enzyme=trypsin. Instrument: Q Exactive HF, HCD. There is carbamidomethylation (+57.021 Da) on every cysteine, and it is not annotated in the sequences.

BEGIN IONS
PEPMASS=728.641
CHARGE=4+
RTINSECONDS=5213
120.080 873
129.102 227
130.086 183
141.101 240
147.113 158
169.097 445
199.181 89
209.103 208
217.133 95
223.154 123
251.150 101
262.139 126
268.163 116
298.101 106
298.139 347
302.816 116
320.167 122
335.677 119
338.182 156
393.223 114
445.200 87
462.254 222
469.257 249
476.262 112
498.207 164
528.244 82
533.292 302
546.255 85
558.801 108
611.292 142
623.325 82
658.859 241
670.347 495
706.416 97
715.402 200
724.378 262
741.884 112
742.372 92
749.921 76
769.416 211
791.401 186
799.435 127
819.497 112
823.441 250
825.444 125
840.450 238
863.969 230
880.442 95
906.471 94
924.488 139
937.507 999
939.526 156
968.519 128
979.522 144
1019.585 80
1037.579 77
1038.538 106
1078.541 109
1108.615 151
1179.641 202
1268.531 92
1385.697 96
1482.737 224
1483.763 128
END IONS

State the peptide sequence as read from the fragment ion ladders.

The 4+ precursor ion, m/z 728.641, has neutral mass 2910.535 Da.

Series: y; read from: C-terminus; start: water plus a proton (19.018):
y1 147.113: +128.095 = K
y2 262.139: +115.026 = D
y4 462.254: +200.115 = a gap, perhaps L/I + S, or T + V
y5 533.292: +71.038 = A
y6 670.347: +137.055 = H
y7 769.416: +99.069 = V
y8 840.450: +71.034 = A
y9 937.507: +97.057 = P
y10 1038.538: +101.031 = T
y? 1385.697: +347.159 = residues not identified by this step
y? 1482.737: +97.040 = P
Step from the last y ion to MH+: 1428.81 = residues not identified by this step

b ladder as read from the N-terminus, with a proton (1.007) as the base:
b? 338.182: +337.175 = residues not identified by this step
b? 498.207: +160.025 = C(+57.02)
b? 611.292: +113.085 = L/I
b? 724.378: +113.086 = L/I
b? 823.441: +99.063 = V
b? 924.488: +101.047 = T
b? 1037.579: +113.091 = L/I
b? 1108.615: +71.036 = A
b? 1179.641: +71.026 = A

b 1179.641 plus y 1482.737 differs from the neutral mass plus two protons by 250.17 = residues not identified by this step

Partial sequence: {337.175}CLLVTLAA{250.17}P{347.159}TPAVHA{200.115}DK. L = Leu or Ile.

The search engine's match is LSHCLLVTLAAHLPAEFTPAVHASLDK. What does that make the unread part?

337.175 Da is LSH, whose residues add up to 337.175.
250.17 Da is HL, whose residues add up to 250.143.
347.159 Da is AEF, whose residues add up to 347.148.
200.115 Da is SL, whose residues add up to 200.116.
The whole peptide comes to 2910.543 Da, against 2910.535 measured.

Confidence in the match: 99%
Matched peaks: 120.08 is imm. F; 129.10 is y1-18; 130.09 is y1-17; 141.10 is internal PA-28; 147.11 is y1; 169.10 is internal PA; 209.10 is internal AH; 223.15 is internal HL-28; 251.15 is internal HL; 262.14 is y2; 268.16 is internal PAV; 298.14 is internal PAE; 320.17 is b3-18; 335.68 is y6^2+; 338.18 is b3; 393.22 is internal LAAH; 462.25 is y4; 469.26 is y9^2+; 476.26 is internal PAVHA; 498.21 is b4; 533.29 is y5; 546.26 is internal PAEFT; 611.29 is b5; 658.86 is b12^2+; 670.35 is y6; 715.40 is b13^2+; 724.38 is b6; 741.88 is y14^2+; 769.42 is y7; 799.44 is b15^2+; 823.44 is b7; 840.45 is y8; 863.97 is b16^2+; 906.47 is b8-18; 924.49 is b8; 937.51 is y9; 1019.59 is b9-18; 1037.58 is b9; 1038.54 is y10; 1108.62 is b10; 1179.64 is b11; 1385.70 is y13; 1482.74 is y14